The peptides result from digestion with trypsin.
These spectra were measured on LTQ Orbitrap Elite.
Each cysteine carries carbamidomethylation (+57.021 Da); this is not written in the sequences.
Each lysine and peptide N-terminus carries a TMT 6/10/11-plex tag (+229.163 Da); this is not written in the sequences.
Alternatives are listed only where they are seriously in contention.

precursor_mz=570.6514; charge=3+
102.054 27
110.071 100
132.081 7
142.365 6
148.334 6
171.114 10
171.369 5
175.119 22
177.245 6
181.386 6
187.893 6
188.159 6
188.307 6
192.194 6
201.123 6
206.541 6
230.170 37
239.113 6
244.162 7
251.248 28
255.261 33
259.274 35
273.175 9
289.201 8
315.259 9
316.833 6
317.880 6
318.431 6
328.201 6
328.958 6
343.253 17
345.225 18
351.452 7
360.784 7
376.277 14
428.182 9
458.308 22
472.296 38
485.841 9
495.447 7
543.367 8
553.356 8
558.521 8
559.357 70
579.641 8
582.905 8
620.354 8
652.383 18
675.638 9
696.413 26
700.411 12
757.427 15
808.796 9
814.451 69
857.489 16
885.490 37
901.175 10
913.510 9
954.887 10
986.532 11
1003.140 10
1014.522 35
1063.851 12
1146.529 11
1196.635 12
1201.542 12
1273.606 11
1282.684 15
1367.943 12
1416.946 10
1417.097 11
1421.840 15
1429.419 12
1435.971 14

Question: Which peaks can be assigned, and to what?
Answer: 175.119: y1; 345.225: y3; 458.308: y4; 559.357: y5; 696.413: y6; 343.253: b1; 472.296: b2; 700.411: b4; 757.427: b5; 814.451: b6; 885.490: b7; 1014.522: b8; 328.201: y3-NH3; 553.356: b3-H2O; 315.259: a1; 543.367: a3; 857.489: a7; 986.532: a8; 171.114: int IG; 239.113: int HT; 102.054: Imm-E; 110.071: Imm-H; 230.170: cleaved tag

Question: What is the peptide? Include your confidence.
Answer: IEVEGGAEHTIGLR (confidence 99%)

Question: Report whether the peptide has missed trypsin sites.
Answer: There are none.

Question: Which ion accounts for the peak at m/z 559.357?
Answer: What appears at m/z 559.357 is y5, namely the last 5 residues (TIGLR), charge 1+.

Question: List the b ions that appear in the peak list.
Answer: b1, b2, b4, b5, b6, b7 and b8.